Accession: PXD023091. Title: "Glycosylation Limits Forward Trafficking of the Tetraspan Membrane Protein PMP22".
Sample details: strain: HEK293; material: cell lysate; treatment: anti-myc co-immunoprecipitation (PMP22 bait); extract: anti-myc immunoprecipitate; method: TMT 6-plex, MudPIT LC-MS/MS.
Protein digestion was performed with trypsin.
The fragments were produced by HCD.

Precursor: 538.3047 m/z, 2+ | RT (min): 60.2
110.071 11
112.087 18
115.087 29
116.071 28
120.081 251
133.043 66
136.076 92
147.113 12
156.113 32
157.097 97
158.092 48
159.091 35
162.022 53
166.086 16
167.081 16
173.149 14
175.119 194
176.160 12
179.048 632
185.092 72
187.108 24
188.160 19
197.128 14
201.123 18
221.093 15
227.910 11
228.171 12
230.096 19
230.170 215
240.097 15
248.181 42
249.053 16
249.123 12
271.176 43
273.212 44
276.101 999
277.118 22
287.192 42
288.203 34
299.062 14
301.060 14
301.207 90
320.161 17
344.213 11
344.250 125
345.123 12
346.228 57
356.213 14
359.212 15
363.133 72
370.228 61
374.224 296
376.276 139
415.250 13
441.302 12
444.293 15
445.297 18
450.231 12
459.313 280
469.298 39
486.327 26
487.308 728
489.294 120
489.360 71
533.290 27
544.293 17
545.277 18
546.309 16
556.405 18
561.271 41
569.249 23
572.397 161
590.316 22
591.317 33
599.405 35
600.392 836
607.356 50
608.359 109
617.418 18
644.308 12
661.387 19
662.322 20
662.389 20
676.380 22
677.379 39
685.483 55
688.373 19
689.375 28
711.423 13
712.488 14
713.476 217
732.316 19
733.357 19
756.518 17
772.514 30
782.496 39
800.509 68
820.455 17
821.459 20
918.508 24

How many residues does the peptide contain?
8 residues long.

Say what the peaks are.
179.048,y(1)
276.101,y(2)
363.133,y(3)
287.192,b(1)
374.224,b(2)
487.308,b(3)
600.392,b(4)
713.476,b(5)
800.509,b(6)
345.123,y(3)-H2O
356.213,b(2)-H2O
469.298,b(3)-H2O
782.496,b(6)-H2O
346.228,a(2)
459.313,a(3)
572.397,a(4)
685.483,a(5)
772.514,a(6)
157.097,SP-CO internal
167.081,SP-H2O internal
185.092,SP internal
201.123,SI internal
133.043,C(cam) immonium
230.170,whole tag

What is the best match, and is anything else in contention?
(+229.16)-GSIIISPC(+57.02)
Conf.: 0.99

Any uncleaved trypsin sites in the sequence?
Count: 0.

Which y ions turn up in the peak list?
y1, y2 and y3.

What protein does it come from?
DnaJ homolog subfamily A member 3, mitochondrial (DNAJA3, Q96EY1), residues 282 to 289.

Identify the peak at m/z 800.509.
The ion b(6) accounts for m/z 800.509: the first 6 residues (GSIIIS), charge 1+.